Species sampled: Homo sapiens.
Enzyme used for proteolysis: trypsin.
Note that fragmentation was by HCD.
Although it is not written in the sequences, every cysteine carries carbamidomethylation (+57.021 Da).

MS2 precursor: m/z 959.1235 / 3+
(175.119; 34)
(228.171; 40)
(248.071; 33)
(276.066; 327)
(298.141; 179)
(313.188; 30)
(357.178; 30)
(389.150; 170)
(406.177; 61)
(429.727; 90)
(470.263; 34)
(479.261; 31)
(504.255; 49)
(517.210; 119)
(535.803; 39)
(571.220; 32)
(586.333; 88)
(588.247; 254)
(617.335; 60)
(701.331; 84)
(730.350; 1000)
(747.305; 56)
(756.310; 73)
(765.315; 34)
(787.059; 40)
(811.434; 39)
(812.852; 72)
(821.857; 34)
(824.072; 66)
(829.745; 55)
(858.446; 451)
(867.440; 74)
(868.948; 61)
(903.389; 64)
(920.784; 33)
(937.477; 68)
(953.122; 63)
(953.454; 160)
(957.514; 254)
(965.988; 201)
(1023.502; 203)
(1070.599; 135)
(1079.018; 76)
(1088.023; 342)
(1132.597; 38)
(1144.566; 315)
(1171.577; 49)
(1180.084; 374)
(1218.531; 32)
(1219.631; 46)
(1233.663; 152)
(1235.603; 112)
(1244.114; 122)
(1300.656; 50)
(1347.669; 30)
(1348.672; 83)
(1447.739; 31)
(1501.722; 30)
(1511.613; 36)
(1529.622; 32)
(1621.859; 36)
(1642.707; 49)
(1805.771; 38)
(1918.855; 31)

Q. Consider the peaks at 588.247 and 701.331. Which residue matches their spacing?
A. The gap is 113.084, which matches leucine or isoleucine (L/I), residue mass 113.084.

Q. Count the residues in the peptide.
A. The peptide is 25 residues long.

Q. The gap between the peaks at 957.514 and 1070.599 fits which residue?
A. For a gap of 113.085, the match is leucine or isoleucine (L/I), with residue mass 113.084.

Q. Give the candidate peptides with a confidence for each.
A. DCLQALEDGHDTSSIYLVKPENTNR
Chance of being right: 0.99

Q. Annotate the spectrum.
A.
- 175.119: y1+
- 228.171: VK internal
- 248.071: a2+
- 276.066: b2+
- 313.188: LQA internal
- 389.150: b3+
- 429.727: y7++
- 479.261: y8++
- 504.255: y4+
- 517.210: b4+
- 535.803: y9++
- 571.220: b5-NH3+
- 588.247: b5+
- 617.335: y10++
- 701.331: b6+
- 730.350: y6+
- 756.310: b14-H2O++
- 765.315: b14++
- 811.434: y14++
- 812.852: b15-H2O++
- 821.857: b15++
- 829.745: y22+++
- 858.446: y7+
- 867.440: y23+++
- 868.948: y15++
- 903.389: b16++
- 920.784: y24+++
- 937.477: y16++
- 953.122: parent-H2O+++
- 953.454: parent-NH3+++
- 957.514: y8+
- 965.988: y17++
- 1023.502: y18++
- 1070.599: y9+
- 1079.018: y19-H2O++
- 1088.023: y19++
- 1144.566: y20++
- 1171.577: y21-NH3++
- 1180.084: y21++
- 1233.663: y10+
- 1235.603: y22-NH3++
- 1244.114: y22++
- 1300.656: y23++
- 1511.613: b14-H2O+
- 1529.622: b14+
- 1621.859: y14+
- 1642.707: b15+
- 1805.771: b16+
- 1918.855: b17+